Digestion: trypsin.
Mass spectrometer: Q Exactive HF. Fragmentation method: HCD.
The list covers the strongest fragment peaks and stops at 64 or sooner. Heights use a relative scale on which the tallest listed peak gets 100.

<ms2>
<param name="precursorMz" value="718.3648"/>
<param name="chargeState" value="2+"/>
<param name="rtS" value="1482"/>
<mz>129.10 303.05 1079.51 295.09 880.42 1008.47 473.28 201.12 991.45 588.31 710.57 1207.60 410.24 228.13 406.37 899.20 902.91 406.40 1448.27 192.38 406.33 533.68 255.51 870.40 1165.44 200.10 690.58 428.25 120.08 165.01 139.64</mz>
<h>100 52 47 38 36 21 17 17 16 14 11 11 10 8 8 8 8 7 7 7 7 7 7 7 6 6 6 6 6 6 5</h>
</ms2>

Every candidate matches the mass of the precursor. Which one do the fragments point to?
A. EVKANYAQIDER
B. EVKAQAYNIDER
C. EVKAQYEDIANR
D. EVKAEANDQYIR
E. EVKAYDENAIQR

C

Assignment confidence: 99%
Annotated peaks: [(473.28, "y4+"), (588.31, "y5+"), (880.42, "y7+"), (1008.47, "y8+"), (1079.51, "y9+"), (1207.60, "y10+"), (428.25, "b4+"), (991.45, "y8-NH3+"), (410.24, "b4-H2O+"), (201.12, "a2+")]